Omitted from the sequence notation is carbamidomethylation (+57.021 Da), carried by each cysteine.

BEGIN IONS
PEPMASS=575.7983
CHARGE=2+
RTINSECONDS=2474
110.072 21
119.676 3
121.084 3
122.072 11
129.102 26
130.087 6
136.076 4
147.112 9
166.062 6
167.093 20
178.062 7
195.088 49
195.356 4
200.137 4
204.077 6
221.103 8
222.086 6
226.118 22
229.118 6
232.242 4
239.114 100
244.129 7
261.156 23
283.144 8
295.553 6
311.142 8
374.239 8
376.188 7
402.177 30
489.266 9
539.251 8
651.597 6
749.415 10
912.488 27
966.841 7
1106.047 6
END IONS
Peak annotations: 147.112 is y1, 261.156 is y2, 374.239 is y3, 489.266 is y4, 749.415 is y6, 912.488 is y7, 239.114 is b2, 402.177 is b3, 129.102 is y1-H2O, 130.087 is y1-NH3, 244.129 is y2-NH3, 221.103 is b2-H2O, 229.118 is int(ID), 376.188 is int(FID), 539.251 is int(YFID), 110.072 is imm H, 136.076 is imm Y
Sequence: THYFIDLNK, very high
Mods: none; Calculated mass: 1149.5819 Da; Matched intensity: 62%; Bonds covered: 6 of 8; Neutral mass: 1149.582 Da; Order taken from the database: T1-H2, F4-I5

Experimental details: In terms of species, the sample is from Homo sapiens. Precursor fragmentation: HCD.